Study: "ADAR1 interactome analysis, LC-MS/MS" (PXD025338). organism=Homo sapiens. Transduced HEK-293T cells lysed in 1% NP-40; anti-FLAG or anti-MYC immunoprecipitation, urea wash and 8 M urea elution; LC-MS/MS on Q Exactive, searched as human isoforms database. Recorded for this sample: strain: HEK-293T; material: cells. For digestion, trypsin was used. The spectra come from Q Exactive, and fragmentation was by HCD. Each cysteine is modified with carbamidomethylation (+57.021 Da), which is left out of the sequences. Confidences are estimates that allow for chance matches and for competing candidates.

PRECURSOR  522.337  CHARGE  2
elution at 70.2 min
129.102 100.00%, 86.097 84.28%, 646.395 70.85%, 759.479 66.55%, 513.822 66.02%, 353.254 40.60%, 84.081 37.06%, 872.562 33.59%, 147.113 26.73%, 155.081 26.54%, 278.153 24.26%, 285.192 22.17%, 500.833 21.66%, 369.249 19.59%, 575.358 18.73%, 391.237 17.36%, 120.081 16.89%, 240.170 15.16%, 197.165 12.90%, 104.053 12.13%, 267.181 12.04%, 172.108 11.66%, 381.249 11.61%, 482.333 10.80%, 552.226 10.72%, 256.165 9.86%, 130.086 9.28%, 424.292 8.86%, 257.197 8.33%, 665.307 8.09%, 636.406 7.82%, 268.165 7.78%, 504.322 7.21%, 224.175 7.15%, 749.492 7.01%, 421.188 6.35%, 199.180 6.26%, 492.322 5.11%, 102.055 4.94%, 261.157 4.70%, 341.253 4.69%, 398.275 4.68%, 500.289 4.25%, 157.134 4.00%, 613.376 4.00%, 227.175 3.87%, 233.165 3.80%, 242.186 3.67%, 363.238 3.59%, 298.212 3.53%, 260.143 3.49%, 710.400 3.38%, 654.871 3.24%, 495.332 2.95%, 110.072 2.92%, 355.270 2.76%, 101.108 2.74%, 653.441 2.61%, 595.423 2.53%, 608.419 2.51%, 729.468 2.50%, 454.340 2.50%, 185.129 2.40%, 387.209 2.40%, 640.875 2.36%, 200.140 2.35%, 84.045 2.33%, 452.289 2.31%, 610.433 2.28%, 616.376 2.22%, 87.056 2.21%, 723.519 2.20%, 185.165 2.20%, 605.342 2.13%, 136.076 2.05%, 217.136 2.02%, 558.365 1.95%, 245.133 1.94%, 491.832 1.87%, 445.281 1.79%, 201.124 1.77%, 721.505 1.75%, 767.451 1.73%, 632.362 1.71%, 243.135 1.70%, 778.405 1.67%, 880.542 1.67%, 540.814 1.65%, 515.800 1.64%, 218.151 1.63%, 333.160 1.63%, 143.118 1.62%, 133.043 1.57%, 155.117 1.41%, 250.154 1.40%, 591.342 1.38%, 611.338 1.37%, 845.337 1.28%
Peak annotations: 147.11 (y1), 278.15 (y2), 391.24 (y3), 504.32 (y4), 575.36 (y5), 646.40 (y6), 759.48 (y7), 872.56 (y8), 172.11 (b1), 285.19 (b2), 398.28 (b3), 129.10 (y1-H2O), 130.09 (y1-NH3), 260.14 (y2-H2O), 267.18 (b2-H2O), 268.17 (b2-NH3), 381.25 (b3-NH3), 452.29 (b4-NH3), 636.41 (b6-NH3), 749.49 (b7-NH3), 257.20 (a2), 513.82 (parent-NH3++), 157.13 (internal-LA-CO), 185.13 (internal-LA), 199.18 (internal-IL-CO), 217.14 (internal-IM-CO), 227.18 (internal-IL), 245.13 (internal-IM), 256.17 (internal-LAA), 298.21 (internal-ILA), 369.25 (internal-ILAA), 84.08 (imm(K-NH3)), 86.10 (imm(L/I)), 101.11 (imm(K)), 104.05 (imm(M))
Candidates, best first:
#1 [+43.0058]-KILAAIIMK	medium, 70%
#2 K[+43.0058]ILAAIIMK	very low, 20%
The peaks do not settle the modification site.
Protein: Double-stranded RNA-specific adenosine deaminase (ADAR, P55265)
Protein positions: 867-875